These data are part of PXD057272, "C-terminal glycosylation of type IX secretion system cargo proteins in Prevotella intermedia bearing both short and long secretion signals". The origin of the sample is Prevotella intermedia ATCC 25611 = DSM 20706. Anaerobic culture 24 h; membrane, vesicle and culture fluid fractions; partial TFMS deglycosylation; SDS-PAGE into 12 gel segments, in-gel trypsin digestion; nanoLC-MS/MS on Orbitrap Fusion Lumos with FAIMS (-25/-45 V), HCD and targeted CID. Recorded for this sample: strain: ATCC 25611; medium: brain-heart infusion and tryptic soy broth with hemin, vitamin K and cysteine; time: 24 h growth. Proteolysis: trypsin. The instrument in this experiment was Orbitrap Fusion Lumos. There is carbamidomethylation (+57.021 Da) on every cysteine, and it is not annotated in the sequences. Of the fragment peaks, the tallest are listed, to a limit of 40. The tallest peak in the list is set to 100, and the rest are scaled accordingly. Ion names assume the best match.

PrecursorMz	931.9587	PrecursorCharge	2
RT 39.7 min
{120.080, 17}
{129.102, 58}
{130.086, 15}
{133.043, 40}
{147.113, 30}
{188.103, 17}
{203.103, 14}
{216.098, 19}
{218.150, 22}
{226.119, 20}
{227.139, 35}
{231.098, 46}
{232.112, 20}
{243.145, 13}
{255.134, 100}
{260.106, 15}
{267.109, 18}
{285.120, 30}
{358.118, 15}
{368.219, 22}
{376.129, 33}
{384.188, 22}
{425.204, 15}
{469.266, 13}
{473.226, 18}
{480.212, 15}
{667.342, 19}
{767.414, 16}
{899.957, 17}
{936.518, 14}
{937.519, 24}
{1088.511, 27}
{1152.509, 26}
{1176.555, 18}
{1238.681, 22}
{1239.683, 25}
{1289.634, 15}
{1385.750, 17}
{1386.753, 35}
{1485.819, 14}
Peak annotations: y1-H2O at 129.10, y1-NH3 at 130.09, y1 at 147.11, y2 at 218.15, a2 at 227.14, b2 at 255.13, b3 at 368.22, b4 at 469.27, y4 at 480.21, precursor-CH4SO++ at 899.96, y10-CH4SO at 1088.51, y10 at 1152.51
Ranking:
1. (+26.02)-VELTNKSELDDLM(+15.99)DAK (0.40)